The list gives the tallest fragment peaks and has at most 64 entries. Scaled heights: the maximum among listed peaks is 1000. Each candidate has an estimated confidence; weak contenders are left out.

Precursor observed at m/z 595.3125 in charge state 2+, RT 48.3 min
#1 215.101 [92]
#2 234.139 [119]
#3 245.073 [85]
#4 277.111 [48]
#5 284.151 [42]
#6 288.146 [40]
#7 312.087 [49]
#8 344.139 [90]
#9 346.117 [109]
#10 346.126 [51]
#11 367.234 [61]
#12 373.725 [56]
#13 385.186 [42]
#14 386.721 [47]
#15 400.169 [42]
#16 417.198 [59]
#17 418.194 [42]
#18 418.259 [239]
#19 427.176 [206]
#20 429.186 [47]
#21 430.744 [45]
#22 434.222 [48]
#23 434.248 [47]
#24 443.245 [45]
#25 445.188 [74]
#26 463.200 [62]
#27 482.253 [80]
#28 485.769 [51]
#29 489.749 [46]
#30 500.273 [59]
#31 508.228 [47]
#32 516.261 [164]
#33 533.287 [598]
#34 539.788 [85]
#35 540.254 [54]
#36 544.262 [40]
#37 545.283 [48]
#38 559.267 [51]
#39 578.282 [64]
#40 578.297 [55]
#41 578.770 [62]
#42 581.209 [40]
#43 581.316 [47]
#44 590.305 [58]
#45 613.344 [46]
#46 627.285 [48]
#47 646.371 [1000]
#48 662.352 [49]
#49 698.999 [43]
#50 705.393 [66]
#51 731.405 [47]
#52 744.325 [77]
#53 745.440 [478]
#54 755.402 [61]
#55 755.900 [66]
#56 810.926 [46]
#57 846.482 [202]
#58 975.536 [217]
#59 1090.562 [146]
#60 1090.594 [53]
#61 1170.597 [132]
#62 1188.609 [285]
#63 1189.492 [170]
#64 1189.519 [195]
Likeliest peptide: VDETVLDALSK - 0.99
PTMs: none
Molecular formula: C51H88N12O20
Monoisotopic mass: 1188.6238 Da
Backbone bonds with an ion: 8 of 10
Residues whose order the peaks leave open: A8-L9, S10-K11
Assignments: [(646.371, "y6"), (533.287, "y5"), (745.440, "y7"), (418.259, "y4"), (975.536, "y9"), (427.176, "b4-H2O"), (846.482, "y8"), (516.261, "y5-NH3"), (1090.562, "y10"), (234.139, "y2"), (215.101, "b2"), (344.139, "b3"), (245.073, "internal DE"), (445.188, "b4"), (443.245, "internal ETVL"), (544.262, "b5")]

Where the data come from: The sample was digested using trypsin.